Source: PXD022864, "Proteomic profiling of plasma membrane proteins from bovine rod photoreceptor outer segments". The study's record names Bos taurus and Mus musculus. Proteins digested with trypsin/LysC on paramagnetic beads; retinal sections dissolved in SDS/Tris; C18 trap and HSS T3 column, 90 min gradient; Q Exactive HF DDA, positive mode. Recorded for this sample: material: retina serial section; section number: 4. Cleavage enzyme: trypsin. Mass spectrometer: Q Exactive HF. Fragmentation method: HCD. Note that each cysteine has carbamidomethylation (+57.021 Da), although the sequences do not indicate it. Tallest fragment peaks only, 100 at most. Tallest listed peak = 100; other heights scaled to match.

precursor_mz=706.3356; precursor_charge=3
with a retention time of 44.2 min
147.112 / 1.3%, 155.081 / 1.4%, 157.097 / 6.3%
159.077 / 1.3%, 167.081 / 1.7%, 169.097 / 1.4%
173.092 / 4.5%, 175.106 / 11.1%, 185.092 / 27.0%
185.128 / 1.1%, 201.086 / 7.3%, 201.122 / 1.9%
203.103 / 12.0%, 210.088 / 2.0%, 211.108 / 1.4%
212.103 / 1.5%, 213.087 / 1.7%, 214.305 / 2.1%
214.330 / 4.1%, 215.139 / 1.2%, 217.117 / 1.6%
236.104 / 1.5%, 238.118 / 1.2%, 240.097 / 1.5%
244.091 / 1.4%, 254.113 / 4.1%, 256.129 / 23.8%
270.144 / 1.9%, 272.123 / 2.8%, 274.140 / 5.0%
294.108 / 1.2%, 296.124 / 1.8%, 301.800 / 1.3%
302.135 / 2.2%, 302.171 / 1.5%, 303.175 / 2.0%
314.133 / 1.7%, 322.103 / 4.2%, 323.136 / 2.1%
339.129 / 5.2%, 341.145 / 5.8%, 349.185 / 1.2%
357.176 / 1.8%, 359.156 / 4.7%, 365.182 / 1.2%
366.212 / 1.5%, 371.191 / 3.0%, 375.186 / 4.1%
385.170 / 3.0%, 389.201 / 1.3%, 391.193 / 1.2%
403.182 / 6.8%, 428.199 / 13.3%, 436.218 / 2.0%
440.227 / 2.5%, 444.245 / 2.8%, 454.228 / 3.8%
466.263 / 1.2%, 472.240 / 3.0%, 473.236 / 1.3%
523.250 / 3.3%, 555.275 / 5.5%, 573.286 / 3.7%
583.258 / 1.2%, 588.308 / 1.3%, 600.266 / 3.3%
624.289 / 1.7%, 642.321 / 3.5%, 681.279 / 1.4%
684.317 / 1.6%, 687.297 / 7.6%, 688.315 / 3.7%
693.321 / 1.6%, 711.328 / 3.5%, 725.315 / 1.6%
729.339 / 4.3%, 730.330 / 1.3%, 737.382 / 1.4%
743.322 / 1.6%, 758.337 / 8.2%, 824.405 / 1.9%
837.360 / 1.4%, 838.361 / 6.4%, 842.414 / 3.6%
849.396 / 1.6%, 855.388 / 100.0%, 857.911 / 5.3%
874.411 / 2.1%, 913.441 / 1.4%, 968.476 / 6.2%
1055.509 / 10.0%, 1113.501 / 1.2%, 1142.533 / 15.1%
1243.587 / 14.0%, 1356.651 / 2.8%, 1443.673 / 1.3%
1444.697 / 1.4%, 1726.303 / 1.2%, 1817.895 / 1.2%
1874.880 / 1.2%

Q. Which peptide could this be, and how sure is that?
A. TTAEPSSSLTSSIPASCHQR - 99%

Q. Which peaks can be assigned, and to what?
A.
* 303.175 = y2
* 600.266 = y4
* 687.297 = y5
* 758.337 = y6
* 855.388 = y7
* 428.199 = y7²⁺
* 968.476 = y8
* 1055.509 = y9
* 1142.533 = y10
* 1243.587 = y11
* 1356.651 = y12
* 857.911 = y16²⁺
* 203.103 = b2
* 274.140 = b3
* 403.182 = b4
* 874.411 = b9
* 838.361 = y7-NH3
* 849.396 = y16-NH3²⁺
* 913.441 = y17-H2O²⁺
* 185.092 = b2-H2O
* 256.129 = b3-H2O
* 385.170 = b4-H2O
* 743.322 = b8-H2O
* 175.106 = a2
* 375.186 = a4
* 155.081 = TA-H2O internal
* 159.077 = AS internal
* 169.097 = PA internal
* 173.092 = TA internal
* 201.086 = AE internal
* 201.122 = SL internal
* 215.139 = LT internal
* 254.113 = PSS-H2O internal
* 272.123 = PSS internal
* 296.124 = EPS-H2O internal
* 302.135 = TAE internal
* 302.171 = SLT internal
* 314.133 = EPS internal
* 359.156 = PSSS internal
* 389.201 = SSLT internal
* 472.240 = PSSSL internal
* 573.286 = PSSSLT internal
* 681.279 = PASCHQ internal